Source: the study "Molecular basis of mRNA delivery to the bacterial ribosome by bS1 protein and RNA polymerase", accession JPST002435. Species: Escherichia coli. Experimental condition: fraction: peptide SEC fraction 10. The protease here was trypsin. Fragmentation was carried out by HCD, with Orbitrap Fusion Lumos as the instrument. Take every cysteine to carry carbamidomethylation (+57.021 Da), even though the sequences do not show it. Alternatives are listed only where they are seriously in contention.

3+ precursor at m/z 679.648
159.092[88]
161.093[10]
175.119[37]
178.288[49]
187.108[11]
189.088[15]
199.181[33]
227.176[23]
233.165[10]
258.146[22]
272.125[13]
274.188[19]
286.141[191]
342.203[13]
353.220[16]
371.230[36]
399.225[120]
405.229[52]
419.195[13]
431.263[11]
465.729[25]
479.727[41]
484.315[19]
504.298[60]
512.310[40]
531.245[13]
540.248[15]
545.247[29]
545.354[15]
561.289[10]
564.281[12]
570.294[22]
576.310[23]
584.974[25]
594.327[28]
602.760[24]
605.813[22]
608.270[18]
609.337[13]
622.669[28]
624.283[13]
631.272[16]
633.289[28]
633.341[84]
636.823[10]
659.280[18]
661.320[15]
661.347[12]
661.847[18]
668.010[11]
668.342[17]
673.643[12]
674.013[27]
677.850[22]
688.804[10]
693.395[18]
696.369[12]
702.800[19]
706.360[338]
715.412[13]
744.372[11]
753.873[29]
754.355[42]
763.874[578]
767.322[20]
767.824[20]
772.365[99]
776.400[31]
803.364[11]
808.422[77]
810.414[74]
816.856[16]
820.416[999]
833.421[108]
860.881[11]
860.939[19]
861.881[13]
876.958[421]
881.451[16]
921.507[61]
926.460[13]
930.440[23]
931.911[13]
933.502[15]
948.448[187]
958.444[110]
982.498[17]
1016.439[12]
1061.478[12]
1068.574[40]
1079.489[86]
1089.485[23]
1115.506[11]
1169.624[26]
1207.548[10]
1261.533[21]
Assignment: AGHEYTLWMDGE(+14.02)EVMVR (90%)
Formula: C89H133N23O28S2
Theoretical neutral mass: 2035.9132 Da
Matched intensity: 27%
Organism: Escherichia coli
Precursor neutral mass: 2035.922 Da
Order not shown by the fragments: A1-T6
Fragment ions:
ion	m/z
y1	175.119
y2	274.188
y3	405.229
y4	504.298
y5	633.341
y6	776.400
y7	833.421
y8	948.448
y9	1079.489
y9++	540.248
y10++	633.289
b6	659.280
b7	772.365
b8	958.444
b8++	479.727
b9	1089.485
b9++	545.247
b10++	602.760
b11	1261.533
b11++	631.272
b12++	702.800
b13++	767.322
b14++	816.856
b16++	931.911
y8-H2O	930.440
y9-H2O	1061.478
y9-H2O++	531.245
y10-H2O++	624.283
b7-H2O	754.355
a7	744.372
parent-H2O+++	673.643
internal YTLW	564.281
imm(W)	159.092
b13++ iso1	767.824